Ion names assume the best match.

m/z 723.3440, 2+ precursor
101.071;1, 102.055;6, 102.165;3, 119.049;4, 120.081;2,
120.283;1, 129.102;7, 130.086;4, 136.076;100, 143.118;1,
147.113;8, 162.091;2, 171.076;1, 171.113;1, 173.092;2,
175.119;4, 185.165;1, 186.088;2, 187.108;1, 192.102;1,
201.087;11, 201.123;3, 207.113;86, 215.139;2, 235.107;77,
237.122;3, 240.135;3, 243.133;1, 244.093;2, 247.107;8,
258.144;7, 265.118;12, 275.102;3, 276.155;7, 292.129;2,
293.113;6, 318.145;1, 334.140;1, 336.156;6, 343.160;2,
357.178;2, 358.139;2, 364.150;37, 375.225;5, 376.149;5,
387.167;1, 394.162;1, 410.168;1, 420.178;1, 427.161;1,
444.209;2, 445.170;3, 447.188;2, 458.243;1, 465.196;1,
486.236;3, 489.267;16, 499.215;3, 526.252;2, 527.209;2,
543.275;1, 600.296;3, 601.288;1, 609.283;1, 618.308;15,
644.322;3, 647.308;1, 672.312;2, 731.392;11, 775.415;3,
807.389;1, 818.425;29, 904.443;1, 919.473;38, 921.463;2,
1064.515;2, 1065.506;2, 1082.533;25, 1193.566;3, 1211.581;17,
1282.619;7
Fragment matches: nothing assigned
Candidate: none found
Observed mass: 1444.673 Da

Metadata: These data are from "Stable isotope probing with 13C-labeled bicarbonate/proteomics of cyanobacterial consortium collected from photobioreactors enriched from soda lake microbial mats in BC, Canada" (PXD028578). organism=Phormidium sp. OSCR. Conditions of this sample: material: cell pellet; treatment: 13C-bicarbonate (2% 13C); setting: stirred photobioreactor, 16:8 h light:dark. Digestion was done with trypsin. Instrument used: Q Exactive. Fragmentation used: HCD.